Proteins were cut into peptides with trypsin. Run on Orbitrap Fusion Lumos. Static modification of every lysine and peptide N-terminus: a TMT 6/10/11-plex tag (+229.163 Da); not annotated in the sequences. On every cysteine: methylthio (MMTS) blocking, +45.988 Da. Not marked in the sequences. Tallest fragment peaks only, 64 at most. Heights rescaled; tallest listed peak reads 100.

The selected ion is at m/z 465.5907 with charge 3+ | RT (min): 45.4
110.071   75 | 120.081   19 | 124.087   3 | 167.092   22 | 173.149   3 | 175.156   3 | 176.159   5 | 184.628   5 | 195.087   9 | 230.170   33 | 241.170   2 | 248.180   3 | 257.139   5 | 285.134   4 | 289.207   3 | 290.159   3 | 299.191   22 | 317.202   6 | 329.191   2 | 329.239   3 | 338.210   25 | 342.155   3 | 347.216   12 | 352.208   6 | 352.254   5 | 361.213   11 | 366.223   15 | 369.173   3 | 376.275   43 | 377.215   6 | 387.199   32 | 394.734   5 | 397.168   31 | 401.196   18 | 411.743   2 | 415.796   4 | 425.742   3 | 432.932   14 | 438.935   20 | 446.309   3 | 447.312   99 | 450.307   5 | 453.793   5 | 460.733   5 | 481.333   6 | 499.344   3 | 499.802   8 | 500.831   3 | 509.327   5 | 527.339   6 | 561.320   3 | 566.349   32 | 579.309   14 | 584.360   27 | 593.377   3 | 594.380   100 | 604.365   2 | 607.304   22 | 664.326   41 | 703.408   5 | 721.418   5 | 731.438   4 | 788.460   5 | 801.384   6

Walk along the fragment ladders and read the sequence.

At charge 3+, a precursor m/z of 465.5907 gives a neutral mass of 1393.750 Da.

With water plus a proton (19.018) as the starting point, the y ladder from the C-terminus reads:
y1 376.275: +357.257 = K(+229.16)
y2 447.312: +71.037 = A
y3 594.380: +147.068 = F
y4 731.438: +137.058 = H
y5 788.460: +57.022 = G
What remains between the final y ion and the whole peptide (MH+)? 606.30 = a gap of unknown composition

Stepping through the b ions from the N-terminus, beginning from a proton (1.007):
b1 397.168: +396.161 = S(+79.97) with the terminal +229.16
b3 607.304: +210.136 = possibly L/I + P (order not shown)
b4 664.326: +57.022 = G
b5 801.384: +137.058 = H
Subtract the last b ion from the whole peptide (MH+, less water): 575.36 = a gap of unknown composition

That gives S(ph)[gap 210.136]GHFAK; these steps do not settle the rest.

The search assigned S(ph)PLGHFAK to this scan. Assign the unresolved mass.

210.136: PL, 210.137 by calculation
Peptide mass: 1393.752 Da (calculated).

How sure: 99%
Labelled peaks: 594.38: y3, 447.31: y2, 110.07: Imm-H, 376.28: y1, 664.33: b4, 230.17: cleaved tag, 566.35: b4-H3PO4, 397.17: b1, 607.30: b3, 167.09: internal GH-CO, 120.08: Imm-F, 401.20: b5^2+, 366.22: y4^2+, 579.31: a3, 432.93: precursor-H3PO4^3+, 195.09: internal GH, 499.80: y7^2+, 801.38: b5, 352.21: b5-H3PO4^2+, 788.46: y5, 257.14: internal HF-CO, 394.73: y5^2+, 509.33: b3-H3PO4, 703.41: b5-H3PO4, 731.44: y4, 285.13: internal HF, 369.17: a1, 425.74: b6-H3PO4^2+, 342.16: internal GHF